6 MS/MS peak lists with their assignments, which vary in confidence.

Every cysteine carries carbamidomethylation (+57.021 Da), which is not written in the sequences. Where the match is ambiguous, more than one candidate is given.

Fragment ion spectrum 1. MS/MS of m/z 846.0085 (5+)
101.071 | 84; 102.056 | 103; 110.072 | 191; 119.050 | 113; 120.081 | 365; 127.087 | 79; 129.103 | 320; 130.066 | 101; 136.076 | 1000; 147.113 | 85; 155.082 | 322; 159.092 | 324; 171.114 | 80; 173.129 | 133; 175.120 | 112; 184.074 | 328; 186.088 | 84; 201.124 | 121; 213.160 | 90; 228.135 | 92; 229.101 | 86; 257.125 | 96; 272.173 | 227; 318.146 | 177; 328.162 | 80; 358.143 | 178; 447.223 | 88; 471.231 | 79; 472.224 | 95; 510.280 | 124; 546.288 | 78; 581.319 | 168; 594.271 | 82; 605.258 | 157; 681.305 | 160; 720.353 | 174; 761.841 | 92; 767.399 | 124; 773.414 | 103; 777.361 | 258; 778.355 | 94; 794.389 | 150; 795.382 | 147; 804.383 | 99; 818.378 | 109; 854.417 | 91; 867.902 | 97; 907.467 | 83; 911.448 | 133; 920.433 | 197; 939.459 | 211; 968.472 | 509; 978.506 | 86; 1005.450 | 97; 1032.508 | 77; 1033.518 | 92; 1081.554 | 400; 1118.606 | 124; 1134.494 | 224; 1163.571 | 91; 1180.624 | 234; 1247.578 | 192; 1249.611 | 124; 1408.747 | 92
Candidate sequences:
1. KWEGFEPMELYPGYTADFFDEKHNIVLGGSWATHPR selected as M+1	90%
Matched peaks: 136.076 -> imm. Y, 968.472 -> y9, 1081.554 -> y10, 120.081 -> imm. F, 159.092 -> imm. W, 155.082 -> int. PG, 777.361 -> b6, 1180.624 -> y11, 272.173 -> y2, 1134.494 -> b9, 1247.578 -> b10, 110.072 -> imm. H, 358.143 -> int. EPM, 318.146 -> int. YPG, 581.319 -> y5, 605.258 -> int. PGYTAD, 911.448 -> y8, 510.280 -> y4, 1249.611 -> y22(2+), 767.399 -> y6, 175.120 -> y1, 102.056 -> imm. E, 1005.450 -> b8, 228.135 -> int. NI, 1163.571 -> y20(2+), 854.417 -> y7, 213.160 -> int. IV, 447.223 -> y8-H2O(2+), 229.101 -> int. PM, 171.114 -> int. LG, 127.087 -> int. PG-CO, 471.231 -> int. PMEL

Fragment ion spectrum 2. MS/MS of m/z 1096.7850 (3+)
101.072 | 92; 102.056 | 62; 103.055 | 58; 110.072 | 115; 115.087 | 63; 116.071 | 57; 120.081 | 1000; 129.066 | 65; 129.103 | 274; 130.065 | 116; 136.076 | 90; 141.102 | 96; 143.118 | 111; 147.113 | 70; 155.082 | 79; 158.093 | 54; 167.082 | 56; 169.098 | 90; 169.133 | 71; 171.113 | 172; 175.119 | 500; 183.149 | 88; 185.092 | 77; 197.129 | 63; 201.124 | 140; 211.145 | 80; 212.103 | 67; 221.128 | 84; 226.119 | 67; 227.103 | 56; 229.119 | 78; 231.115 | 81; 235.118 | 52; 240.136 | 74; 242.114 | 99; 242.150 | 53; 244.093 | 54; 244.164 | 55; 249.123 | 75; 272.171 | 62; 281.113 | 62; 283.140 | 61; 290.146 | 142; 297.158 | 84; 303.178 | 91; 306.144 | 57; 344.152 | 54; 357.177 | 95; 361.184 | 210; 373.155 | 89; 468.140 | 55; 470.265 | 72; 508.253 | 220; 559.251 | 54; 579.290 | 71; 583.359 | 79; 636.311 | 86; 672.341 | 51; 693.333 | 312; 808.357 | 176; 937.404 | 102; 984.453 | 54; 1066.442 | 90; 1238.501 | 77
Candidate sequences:
1. SPGMSVLQDS[Phospho]LFTFGAESDGDEEDGGAFADR selected as M+1	40%
2. SPGMSVLQDSLFTFGAES[Phospho]DGDEEDGGAFADR selected as M+1	40%
3. SPGMSVLQDSLFT[Phospho]FGAESDGDEEDGGAFADR selected as M+1	15%
Too few site-determining ions to place the modification firmly.
Matched peaks (first sequence): 120.081 -> imm. F, 175.119 -> y1, 693.333 -> y7, 508.253 -> y4, 361.184 -> y3, 808.357 -> y8, 290.146 -> y2, 937.404 -> y9, 242.114 -> b3, 357.177 -> int. LQD, 101.072 -> imm. Q, 1066.442 -> y10, 373.155 -> b4, 636.311 -> y6, 221.128 -> int. FT-CO, 231.115 -> int. FT-H2O, 155.082 -> int. PG, 1238.501 -> y12, 185.092 -> b2, 249.123 -> int. FT, 579.290 -> y5, 129.066 -> int. GA, 102.056 -> imm. E, 306.144 -> int. TFG, 167.082 -> b2-H2O, 559.251 -> b6, 984.453 -> b10-H3PO4, 158.093 -> y1-NH3, 244.093 -> int. QD, 242.150 -> int. LQ, 672.341 -> b7

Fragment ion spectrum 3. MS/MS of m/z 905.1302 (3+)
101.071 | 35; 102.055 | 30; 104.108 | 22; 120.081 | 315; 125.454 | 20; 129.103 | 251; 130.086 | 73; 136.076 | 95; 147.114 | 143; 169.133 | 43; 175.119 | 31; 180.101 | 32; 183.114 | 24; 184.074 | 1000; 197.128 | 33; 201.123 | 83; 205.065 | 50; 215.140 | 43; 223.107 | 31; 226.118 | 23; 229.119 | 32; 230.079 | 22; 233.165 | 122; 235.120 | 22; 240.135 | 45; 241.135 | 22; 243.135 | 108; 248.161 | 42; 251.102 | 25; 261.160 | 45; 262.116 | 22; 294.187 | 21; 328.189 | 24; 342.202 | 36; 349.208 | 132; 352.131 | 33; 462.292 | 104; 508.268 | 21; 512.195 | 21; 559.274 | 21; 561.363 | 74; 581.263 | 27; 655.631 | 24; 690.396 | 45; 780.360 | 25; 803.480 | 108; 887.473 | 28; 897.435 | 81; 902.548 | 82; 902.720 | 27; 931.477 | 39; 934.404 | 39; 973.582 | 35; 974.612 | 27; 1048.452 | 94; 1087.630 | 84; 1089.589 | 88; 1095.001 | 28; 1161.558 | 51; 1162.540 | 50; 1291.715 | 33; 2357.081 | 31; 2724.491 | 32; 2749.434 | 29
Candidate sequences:
1. IFEKDADDNLLM[Oxidation]GFNAVLEVLTTK selected as M+1	98%
Matched peaks: 120.081 -> imm. F, 129.103 -> y1-H2O, 147.114 -> y1, 349.208 -> y3, 233.165 -> a2, 803.480 -> y7, 462.292 -> y4, 1048.452 -> b9, 1087.630 -> y10, 902.548 -> y8, 561.363 -> y5, 130.086 -> y1-NH3, 1161.558 -> b10, 690.396 -> y6, 261.160 -> b2, 248.161 -> y2, 934.404 -> b8, 342.202 -> int. VLE, 973.582 -> y9, 352.131 -> int. M[Oxidation]GF, 1291.715 -> y12, 102.055 -> imm. E, 581.263 -> b10(2+)

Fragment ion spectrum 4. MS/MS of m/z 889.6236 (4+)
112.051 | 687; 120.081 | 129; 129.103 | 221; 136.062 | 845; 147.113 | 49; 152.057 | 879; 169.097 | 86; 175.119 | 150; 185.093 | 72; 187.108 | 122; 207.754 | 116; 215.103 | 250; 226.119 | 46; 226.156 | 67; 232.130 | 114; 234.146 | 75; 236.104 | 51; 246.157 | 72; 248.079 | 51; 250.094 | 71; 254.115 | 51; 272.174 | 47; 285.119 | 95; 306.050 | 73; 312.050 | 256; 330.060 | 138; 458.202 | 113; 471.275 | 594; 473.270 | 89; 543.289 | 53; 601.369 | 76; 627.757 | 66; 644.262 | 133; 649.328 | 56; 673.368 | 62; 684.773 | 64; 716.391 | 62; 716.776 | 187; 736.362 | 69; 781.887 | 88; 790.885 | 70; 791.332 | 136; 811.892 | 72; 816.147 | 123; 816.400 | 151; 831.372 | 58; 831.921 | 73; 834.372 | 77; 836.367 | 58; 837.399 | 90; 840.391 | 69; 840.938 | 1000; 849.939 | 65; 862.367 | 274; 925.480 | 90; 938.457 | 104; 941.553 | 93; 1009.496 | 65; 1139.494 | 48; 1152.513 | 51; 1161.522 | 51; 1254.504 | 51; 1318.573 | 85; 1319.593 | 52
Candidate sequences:
1. RGEDGEFAPSSANPS[Phospho]KPTS[Phospho]EAGS[Phospho]DPKDKPAASK	10%
2. RGEDGEFAPSSANPS[Phospho]KPT[Phospho]S[Phospho]EAGSDPKDKPAASK	10%
3. RGEDGEFAPSSANPS[Phospho]KPT[Phospho]SEAGS[Phospho]DPKDKPAASK	10%
4. RGEDGEFAPS[Phospho]S[Phospho]ANPS[Phospho]KPTSEAGSDPKDKPAASK	5%
5. anything else	65%
Too few site-determining ions to place the modification firmly.
Matched peaks (first sequence): 471.275 -> y9(2+), 862.367 -> b8, 129.103 -> y1-H2O, 791.332 -> b7, 644.262 -> b6, 120.081 -> imm. F, 458.202 -> b4, 938.457 -> y18-H3PO4(2+), 941.553 -> y9, 473.270 -> y5, 1318.573 -> b13, 834.372 -> a8, 601.369 -> y6, 234.146 -> y2, 716.391 -> y7, 147.113 -> y1

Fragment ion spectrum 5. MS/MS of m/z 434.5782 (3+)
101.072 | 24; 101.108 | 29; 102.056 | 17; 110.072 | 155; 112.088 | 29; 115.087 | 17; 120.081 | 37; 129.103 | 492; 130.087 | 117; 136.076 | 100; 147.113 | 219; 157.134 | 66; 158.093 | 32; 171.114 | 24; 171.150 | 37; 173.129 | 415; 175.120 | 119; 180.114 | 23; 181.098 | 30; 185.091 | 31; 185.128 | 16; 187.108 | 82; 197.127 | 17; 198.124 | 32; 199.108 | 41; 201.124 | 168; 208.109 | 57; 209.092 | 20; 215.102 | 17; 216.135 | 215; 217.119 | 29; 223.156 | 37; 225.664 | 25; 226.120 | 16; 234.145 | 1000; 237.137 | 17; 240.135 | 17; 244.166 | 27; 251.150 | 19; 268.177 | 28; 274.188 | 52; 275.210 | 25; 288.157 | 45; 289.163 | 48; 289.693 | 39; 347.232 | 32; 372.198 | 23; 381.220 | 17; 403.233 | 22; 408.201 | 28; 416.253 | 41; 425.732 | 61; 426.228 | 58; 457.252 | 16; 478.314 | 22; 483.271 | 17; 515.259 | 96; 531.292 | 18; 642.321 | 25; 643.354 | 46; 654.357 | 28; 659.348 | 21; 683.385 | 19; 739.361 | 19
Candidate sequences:
1. KRPLM[Oxidation]QQEVR selected as M+1	90%
Matched peaks: 175.120 -> y1, 274.188 -> y2, 158.093 -> y1-NH3, 101.108 -> a1, 112.088 -> imm. R-NH3, 268.177 -> b2-NH3, 642.321 -> y5-NH3, 101.072 -> imm. Q, 478.314 -> b4-NH3, 403.233 -> y3, 659.348 -> y5, 531.292 -> y4, 102.056 -> imm. E

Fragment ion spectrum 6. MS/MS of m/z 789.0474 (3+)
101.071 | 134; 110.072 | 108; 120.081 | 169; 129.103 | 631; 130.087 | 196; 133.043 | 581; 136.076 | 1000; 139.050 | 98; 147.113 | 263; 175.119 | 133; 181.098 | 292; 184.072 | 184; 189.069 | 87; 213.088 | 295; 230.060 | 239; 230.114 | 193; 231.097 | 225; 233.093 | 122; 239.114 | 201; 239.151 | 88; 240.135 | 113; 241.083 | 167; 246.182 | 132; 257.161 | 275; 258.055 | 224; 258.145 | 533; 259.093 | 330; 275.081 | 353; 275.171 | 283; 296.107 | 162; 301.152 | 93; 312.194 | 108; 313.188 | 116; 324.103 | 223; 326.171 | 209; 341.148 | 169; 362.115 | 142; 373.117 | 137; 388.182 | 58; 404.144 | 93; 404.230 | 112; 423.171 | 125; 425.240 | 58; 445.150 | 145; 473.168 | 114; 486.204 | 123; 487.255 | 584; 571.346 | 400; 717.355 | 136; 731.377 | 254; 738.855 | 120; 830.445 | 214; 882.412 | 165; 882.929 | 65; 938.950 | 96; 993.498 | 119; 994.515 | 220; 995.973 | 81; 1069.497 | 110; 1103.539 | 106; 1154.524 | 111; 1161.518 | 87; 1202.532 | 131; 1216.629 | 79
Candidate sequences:
1. CNSTQAIIAQYERGEGVPDQK selected as M+1	90%
Matched peaks: 136.076 -> imm. Y, 129.103 -> y1-H2O, 487.255 -> y4, 133.043 -> a1, 258.145 -> y2-NH3, 275.081 -> b2, 275.171 -> y2, 257.161 -> y2-H2O, 147.113 -> y1, 258.055 -> b2-NH3, 130.087 -> y1-NH3, 341.148 -> int. PDQ, 445.150 -> b4-H2O, 362.115 -> b3, 101.071 -> imm. Q, 738.855 -> y13(2+), 993.498 -> y18-NH3(2+), 313.188 -> int. QAI, 1069.497 -> b10-H2O, 301.152 -> int. TQA, 388.182 -> int. STQA

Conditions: The sample comes from Neurospora crassa. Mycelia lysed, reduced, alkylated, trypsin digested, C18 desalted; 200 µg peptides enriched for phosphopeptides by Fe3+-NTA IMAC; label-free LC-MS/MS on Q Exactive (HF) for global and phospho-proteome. enzyme=trypsin.